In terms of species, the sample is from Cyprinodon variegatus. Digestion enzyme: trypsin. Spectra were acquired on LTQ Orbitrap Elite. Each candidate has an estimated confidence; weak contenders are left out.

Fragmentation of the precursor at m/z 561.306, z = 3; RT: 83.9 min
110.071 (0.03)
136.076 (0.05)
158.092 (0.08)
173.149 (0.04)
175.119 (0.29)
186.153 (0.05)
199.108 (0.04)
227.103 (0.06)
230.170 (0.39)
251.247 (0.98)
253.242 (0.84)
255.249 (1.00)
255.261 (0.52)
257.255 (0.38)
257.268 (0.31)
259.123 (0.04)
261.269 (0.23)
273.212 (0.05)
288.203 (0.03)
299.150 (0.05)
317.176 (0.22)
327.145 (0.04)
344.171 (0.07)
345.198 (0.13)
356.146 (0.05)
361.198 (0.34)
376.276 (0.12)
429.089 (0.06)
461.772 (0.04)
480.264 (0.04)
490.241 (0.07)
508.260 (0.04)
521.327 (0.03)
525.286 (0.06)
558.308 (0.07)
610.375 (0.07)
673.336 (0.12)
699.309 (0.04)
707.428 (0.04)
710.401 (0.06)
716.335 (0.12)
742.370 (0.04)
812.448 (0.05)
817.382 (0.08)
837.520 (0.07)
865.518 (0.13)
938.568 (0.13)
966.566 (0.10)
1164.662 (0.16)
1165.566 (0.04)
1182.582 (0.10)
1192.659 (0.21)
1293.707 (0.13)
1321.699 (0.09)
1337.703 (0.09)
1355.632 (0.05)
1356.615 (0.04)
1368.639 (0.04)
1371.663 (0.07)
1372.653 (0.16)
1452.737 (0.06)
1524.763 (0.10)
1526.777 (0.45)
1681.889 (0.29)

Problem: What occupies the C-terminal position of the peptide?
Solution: R = arginine.

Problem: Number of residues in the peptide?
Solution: Residue count: 9.

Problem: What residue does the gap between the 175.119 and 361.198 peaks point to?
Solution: The gap equals 186.079 and corresponds to tryptophan (W), which has a residue mass of 186.079.

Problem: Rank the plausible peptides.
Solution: [TMT6plex]-DYK[TMT6plex]TPEEWR, 0.99

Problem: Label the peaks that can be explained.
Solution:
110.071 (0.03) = ?
136.076 (0.05) = imm. Y
158.092 (0.08) = y1-17
173.149 (0.04) = ?
175.119 (0.29) = y1
186.153 (0.05) = ?
199.108 (0.04) = ?
227.103 (0.06) = ?
230.170 (0.39) = intact tag
251.247 (0.98) = ?
253.242 (0.84) = ?
255.249 (1.00) = ?
255.261 (0.52) = ?
257.255 (0.38) = ?
257.268 (0.31) = ?
259.123 (0.04) = ?
261.269 (0.23) = ?
273.212 (0.05) = ?
288.203 (0.03) = ?
299.150 (0.05) = ?
317.176 (0.22) = ?
327.145 (0.04) = ?
344.171 (0.07) = y2-17
345.198 (0.13) = b1
356.146 (0.05) = internal PEE
361.198 (0.34) = y2
376.276 (0.12) = ?
429.089 (0.06) = ?
461.772 (0.04) = ?
480.264 (0.04) = a2
490.241 (0.07) = y3
508.260 (0.04) = b2
521.327 (0.03) = ?
525.286 (0.06) = ?
558.308 (0.07) = ?
610.375 (0.07) = ?
673.336 (0.12) = ?
699.309 (0.04) = y5-17
707.428 (0.04) = ?
710.401 (0.06) = ?
716.335 (0.12) = y5
742.370 (0.04) = ?
812.448 (0.05) = ?
817.382 (0.08) = y6
837.520 (0.07) = a3
865.518 (0.13) = b3
938.568 (0.13) = a4
966.566 (0.10) = b4
1164.662 (0.16) = a6
1165.566 (0.04) = ?
1182.582 (0.10) = ?
1192.659 (0.21) = b6
1293.707 (0.13) = a7
1321.699 (0.09) = b7
1337.703 (0.09) = y8
1355.632 (0.05) = ?
1356.615 (0.04) = ?
1368.639 (0.04) = ?
1371.663 (0.07) = ?
1372.653 (0.16) = ?
1452.737 (0.06) = ?
1524.763 (0.10) = ?
1526.777 (0.45) = ?
1681.889 (0.29) = p

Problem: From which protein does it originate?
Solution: Flavin-containing monooxygenase (A0A3Q2CCF3), residues 111 to 119 (shared; other genes: 2).

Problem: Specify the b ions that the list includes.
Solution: b1, b2, b3, b4, b6 and b7.